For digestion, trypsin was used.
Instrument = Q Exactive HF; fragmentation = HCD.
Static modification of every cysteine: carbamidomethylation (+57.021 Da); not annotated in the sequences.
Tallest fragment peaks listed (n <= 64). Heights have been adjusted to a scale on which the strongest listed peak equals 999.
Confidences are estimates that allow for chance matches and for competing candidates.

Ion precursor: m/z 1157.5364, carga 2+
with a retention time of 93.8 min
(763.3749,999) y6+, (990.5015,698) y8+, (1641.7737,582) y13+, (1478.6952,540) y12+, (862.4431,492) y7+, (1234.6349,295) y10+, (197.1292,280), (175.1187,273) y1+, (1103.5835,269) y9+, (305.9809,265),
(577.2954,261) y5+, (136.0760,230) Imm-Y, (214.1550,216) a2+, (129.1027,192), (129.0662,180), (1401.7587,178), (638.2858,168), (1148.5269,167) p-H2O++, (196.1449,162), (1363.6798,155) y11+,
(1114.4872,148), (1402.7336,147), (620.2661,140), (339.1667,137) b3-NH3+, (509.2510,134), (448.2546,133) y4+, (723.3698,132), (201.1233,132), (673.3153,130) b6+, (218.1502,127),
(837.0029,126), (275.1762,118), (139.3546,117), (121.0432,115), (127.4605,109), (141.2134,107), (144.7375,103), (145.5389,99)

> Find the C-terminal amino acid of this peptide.
Arginine, R.

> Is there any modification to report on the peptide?
None to report.

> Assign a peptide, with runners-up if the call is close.
1) QINSTEYDEMLQVWESSVR	0.99

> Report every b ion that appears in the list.
b6.

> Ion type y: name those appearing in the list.
y1, y4, y5, y6, y7, y8, y9, y10, y11, y12 and y13.

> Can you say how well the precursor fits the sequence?
The m/z should be 1157.5364 in theory, so the error is 0.0 ppm.

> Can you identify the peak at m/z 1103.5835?
The identity of the m/z 1103.5835 peak is y9+: the last 9 residues (LQVWESSVR), charge 1+.